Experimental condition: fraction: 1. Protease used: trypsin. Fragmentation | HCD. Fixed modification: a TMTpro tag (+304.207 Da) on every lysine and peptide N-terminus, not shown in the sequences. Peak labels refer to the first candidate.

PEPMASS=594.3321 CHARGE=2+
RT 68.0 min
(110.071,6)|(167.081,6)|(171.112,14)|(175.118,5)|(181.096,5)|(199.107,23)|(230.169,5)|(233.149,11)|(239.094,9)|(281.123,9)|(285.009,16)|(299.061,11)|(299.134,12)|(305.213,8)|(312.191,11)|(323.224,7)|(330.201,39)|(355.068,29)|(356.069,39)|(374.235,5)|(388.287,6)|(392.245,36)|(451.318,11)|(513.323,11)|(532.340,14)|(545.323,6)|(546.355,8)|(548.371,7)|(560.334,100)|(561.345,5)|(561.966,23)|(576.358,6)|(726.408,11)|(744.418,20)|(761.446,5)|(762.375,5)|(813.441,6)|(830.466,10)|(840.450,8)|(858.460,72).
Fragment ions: 233.149: y2 +TL; 330.201: y3 +P; 392.245: b1 +S; 560.334: b3 +PA; 744.418: b5 +PS; 858.460: b6 +N; 312.191: y3-H2O; 726.408: b5-H2O; 840.450: b6-H2O; 532.340: a3; 830.466: a6; 171.112: internal PT-CO; 181.096: internal PT-H2O; 199.107: internal PT; 281.123: internal PSN-H2O; 299.134: internal PSN; 305.213: cleaved tag
Peptide call: SPAPSNPTL
How sure: secure
Competing matches: none found
Modifications: only the fixed ones
Elemental formula: C46[13C]7H87N11[15N]2O17
Calculated monoisotopic mass: 1186.6518 Da
Mass error: -1.8 ppm
Intensity explained: 63%
Cleavages seen: 5 of 8
Precursor neutral mass: 1186.650 Da
Residues whose order the peaks leave open: P2-A3, P4-S5, T8-L9